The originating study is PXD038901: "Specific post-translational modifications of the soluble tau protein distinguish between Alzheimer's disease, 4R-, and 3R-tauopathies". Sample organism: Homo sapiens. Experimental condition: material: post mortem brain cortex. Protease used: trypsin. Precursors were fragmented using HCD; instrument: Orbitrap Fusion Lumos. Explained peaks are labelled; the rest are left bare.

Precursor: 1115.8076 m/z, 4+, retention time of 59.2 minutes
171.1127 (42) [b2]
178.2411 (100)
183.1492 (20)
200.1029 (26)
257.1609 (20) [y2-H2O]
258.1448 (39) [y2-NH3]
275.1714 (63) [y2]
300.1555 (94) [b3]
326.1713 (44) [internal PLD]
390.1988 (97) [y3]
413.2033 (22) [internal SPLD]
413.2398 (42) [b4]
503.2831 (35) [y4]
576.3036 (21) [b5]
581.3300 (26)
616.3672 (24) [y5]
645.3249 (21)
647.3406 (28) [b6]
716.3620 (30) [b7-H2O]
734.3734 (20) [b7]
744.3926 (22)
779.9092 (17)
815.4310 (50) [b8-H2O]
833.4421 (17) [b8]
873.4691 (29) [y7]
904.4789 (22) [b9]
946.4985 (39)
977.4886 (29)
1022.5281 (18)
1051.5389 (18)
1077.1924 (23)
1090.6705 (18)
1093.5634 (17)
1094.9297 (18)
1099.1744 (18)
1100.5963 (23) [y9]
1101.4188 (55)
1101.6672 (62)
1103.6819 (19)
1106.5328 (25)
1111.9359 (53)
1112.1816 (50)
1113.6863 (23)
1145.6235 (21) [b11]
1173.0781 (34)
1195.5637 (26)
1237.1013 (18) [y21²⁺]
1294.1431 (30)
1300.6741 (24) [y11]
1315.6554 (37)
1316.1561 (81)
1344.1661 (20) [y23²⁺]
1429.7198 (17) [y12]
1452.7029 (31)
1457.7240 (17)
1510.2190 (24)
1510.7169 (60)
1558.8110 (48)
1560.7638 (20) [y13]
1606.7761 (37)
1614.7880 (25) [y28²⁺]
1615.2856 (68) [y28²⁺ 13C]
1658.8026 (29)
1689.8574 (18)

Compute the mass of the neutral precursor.
In daltons, 4459.201, from (m/z − 1.00728) × 4.

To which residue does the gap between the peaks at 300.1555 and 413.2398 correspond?
The spacing of 113.0843 matches leucine or isoleucine (L/I), whose residue mass is 113.0841.

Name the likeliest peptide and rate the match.
AVEIYASVAQLSPLDSETLENEANNIKMEAENLEQLIDQK
Confidence: 99%

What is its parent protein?
Laminin subunit gamma-1 (LAMC1, P11047), residues 1264 to 1303.

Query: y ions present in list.
y2, y3, y4, y5, y7, y9, y11, y12, y13, y21, y23 and y28.

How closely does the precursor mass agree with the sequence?
Calculated m/z 1115.8061 implies an error of +1.4 ppm.